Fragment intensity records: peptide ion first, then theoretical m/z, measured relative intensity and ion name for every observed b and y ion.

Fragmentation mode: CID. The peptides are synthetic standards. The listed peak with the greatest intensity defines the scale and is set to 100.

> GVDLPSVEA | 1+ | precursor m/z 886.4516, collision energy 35
272.124 1 b3
318.166 1 y3
385.208 4 b4
405.198 1 y4
482.261 3 b5
502.251 100 y5
569.293 9 b6
615.335 11 y6
668.361 75 b7
730.362 4 y7
797.404 49 b8
829.430 1 y8

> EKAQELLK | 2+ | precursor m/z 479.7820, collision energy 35
147.113 11 y1
229.124 1 b4 2+
258.145 3 b2
260.197 12 y2
315.695 1 y5 2+
329.182 5 b3
351.213 2 y6 2+
373.281 16 y3
406.729 3 b7 2+
415.261 38 y7 2+
457.241 2 b4
502.324 20 y4
586.283 4 b5
630.382 19 y5
699.367 2 b6
701.419 100 y6
812.451 11 b7
829.514 1 y7

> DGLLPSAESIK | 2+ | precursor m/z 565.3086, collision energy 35
173.056 1 b2
260.197 1 y2
274.158 1 y5 2+
286.140 36 b3
317.674 1 y6 2+
347.229 1 y3
366.200 1 y7 2+
399.224 36 b4
422.742 7 y8 2+
476.271 1 y4
479.284 1 y9 2+
496.277 1 b5
507.795 1 y10 2+
547.309 3 y5
583.309 1 b6
634.341 1 y6
654.346 1 b7
731.393 100 y7
783.388 1 b8
844.477 20 y8
870.420 1 b9
957.562 1 y9
983.504 1 b10
1014.583 1 y10

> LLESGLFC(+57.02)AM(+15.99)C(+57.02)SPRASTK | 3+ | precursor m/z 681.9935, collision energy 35
203.618 2 y4 2+
227.175 23 b2
248.160 1 y2
330.195 4 y6 2+
335.193 1 y3
356.218 10 b3
373.711 4 y7 2+
406.230 1 y4
443.250 8 b4
453.727 4 y8 2+
500.271 8 b5
527.244 4 y9 2+
562.763 14 y10 2+
613.356 17 b6
642.778 60 y11 2+
659.383 11 y6
716.312 100 y12 2+
746.416 2 y7
760.424 7 b7
772.855 43 y13 2+
801.365 83 y14 2+
819.875 3 b14 2+
855.394 3 b15 2+
898.910 4 b16 2+
920.455 2 b8
949.434 6 b17 2+
965.945 15 y17 2+
991.492 1 b9
1053.482 1 y9
1124.519 1 y10
1298.558 1 b11
1385.590 1 b12
1431.618 1 y12

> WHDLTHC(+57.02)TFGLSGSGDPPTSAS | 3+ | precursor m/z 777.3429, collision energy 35
264.119 1 y3
276.632 1 b4 2+
324.146 1 b2
327.156 1 b5 2+
365.167 1 y4
395.685 1 b6 2+
439.172 1 b3
462.219 9 y5
475.701 1 b7 2+
526.224 1 b8 2+
552.257 1 b4
559.272 34 y6
599.759 5 b9 2+
628.269 4 b10 2+
674.299 5 y7
684.811 18 b11 2+
728.327 10 b12 2+
731.321 23 y8
756.838 5 b13 2+
790.363 1 b6
800.354 9 b14 2+
818.353 2 y9
828.865 3 b15 2+
839.362 1 y17 2+
875.374 3 y10
886.378 100 b16 2+
889.886 1 y18 2+
934.905 6 b17 2+
946.428 1 y19 2+
950.394 1 b7
962.406 4 y11
1003.942 1 y20 2+
1033.955 21 b19 2+
1051.441 2 b8
1072.471 1 y21 2+
1075.490 1 y12
1077.471 19 b20 2+
1132.512 1 y13
1198.510 1 b9
1255.531 1 b10
1279.580 1 y14
1368.615 1 b11
1380.628 1 y15
1771.749 1 b16

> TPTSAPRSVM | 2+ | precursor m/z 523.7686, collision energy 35
150.058 2 y1
199.108 11 b2
249.127 1 y2
295.160 2 y5 2+
300.155 3 b3
330.679 6 y6 2+
336.159 2 y3
356.193 1 b7 2+
374.195 1 y7 2+
387.187 6 b4
399.709 3 b8 2+
424.718 10 y8 2+
449.243 25 b9 2+
458.225 26 b5
473.245 31 y9 2+
492.260 100 y4
555.277 1 b6
589.313 74 y5
660.350 26 y6
711.378 3 b7
747.382 30 y7
798.410 2 b8
848.429 27 y8
897.479 9 b9
945.482 1 y9

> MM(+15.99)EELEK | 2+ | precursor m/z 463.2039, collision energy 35
147.113 4 y1
276.155 5 y2
279.083 16 b2
324.166 1 y5 2+
389.239 12 y3
397.684 12 y6 2+
408.126 7 b3
518.282 9 y4
537.168 7 b4
647.325 100 y5
650.252 4 b5
779.295 8 b6
794.360 51 y6

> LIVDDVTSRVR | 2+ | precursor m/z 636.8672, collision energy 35
227.175 9 b2
274.187 5 y2
309.688 3 y5 2+
326.244 2 b3
359.222 73 y6 2+
416.735 100 y7 2+
430.288 2 y3
441.271 2 b4
474.249 6 y8 2+
500.277 12 b9 2+
517.320 5 y4
523.783 26 y9 2+
556.298 9 b5
580.325 12 y10 2+
618.368 14 y5
655.366 1 b6
717.437 21 y6
756.414 1 b7
832.464 8 y7
843.446 1 b8
947.490 4 y8
999.547 12 b9
1046.559 5 y9
1098.615 15 b10
1159.643 1 y10

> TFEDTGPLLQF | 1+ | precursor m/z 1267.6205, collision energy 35
378.166 1 b3
407.229 2 y3
493.193 1 b4
520.313 1 y4
594.241 1 b5
617.366 27 y5
651.262 1 b6
674.387 20 y6
748.315 1 b7
775.435 13 y7
861.399 15 b8
890.462 8 y8
974.483 100 b9
1019.504 8 y9
1102.542 68 b10
1166.573 1 y10

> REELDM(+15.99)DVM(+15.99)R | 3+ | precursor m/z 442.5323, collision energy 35
175.119 13 y1
208.100 1 b3 2+
211.115 4 y3 2+
264.642 4 b4 2+
268.628 3 y4 2+
286.151 4 b2
322.154 45 y2
322.156 45 b5 2+
342.146 59 y5 2+
395.674 65 b6 2+
399.660 25 y6 2+
415.194 100 b3
421.223 83 y3
453.187 10 b7 2+
456.202 3 y7 2+
502.721 19 b8 2+
528.278 21 b4
536.250 47 y4
576.239 12 b9 2+
585.244 3 y9 2+
643.305 33 b5
683.285 9 y5
790.340 2 b6
798.312 2 y6
905.367 4 b7
1004.435 1 b8

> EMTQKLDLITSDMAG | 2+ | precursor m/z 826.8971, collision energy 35
261.090 1 b2
278.117 4 y3
362.138 1 b3
393.144 3 y4
423.705 1 b7 2+
480.176 7 y5
480.247 7 b8 2+
490.197 3 b4
536.789 1 b9 2+
581.224 59 y6
582.302 21 y11 2+
587.313 3 b10 2+
618.292 12 b5
630.829 2 b11 2+
646.332 2 y12 2+
688.342 55 b12 2+
694.308 33 y7
696.856 19 y13 2+
731.376 14 b6
753.863 43 b13 2+
762.376 33 y14 2+
789.381 50 b14 2+
807.392 10 y8
846.403 12 b7
922.419 4 y9
959.487 34 b8
1035.503 6 y10
1072.571 100 b9
1163.598 4 y11
1173.618 19 b10
1260.650 6 b11
1291.656 1 y12
1375.677 7 b12
1392.704 2 y13
1506.718 1 b13
1523.744 1 y14

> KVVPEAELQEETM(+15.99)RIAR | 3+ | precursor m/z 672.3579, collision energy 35
228.171 1 b2
246.156 1 y2
258.174 1 y4 2+
277.171 1 b5 2+
327.239 4 b3
331.692 1 y5 2+
359.240 1 y3
382.216 1 y6 2+
424.292 1 b4
433.753 1 b8 2+
446.737 1 y7 2+
511.258 1 y8 2+
515.341 2 y4
553.334 1 b5
562.303 1 b10 2+
575.288 1 y9 2+
624.372 1 b6
631.830 2 y10 2+
662.377 1 y5
696.351 1 y11 2+
731.870 4 y12 2+
750.866 1 b13 2+
753.414 1 b7
763.424 1 y6
796.391 3 y13 2+
844.917 100 y14 2+
866.498 1 b8
885.459 2 b15 2+
892.467 1 y7
894.451 44 y15 2+
920.977 1 b16 2+
943.986 37 y16 2+
994.557 1 b9
1123.599 1 b10
1149.568 1 y9
1252.642 1 b11
1353.690 1 b12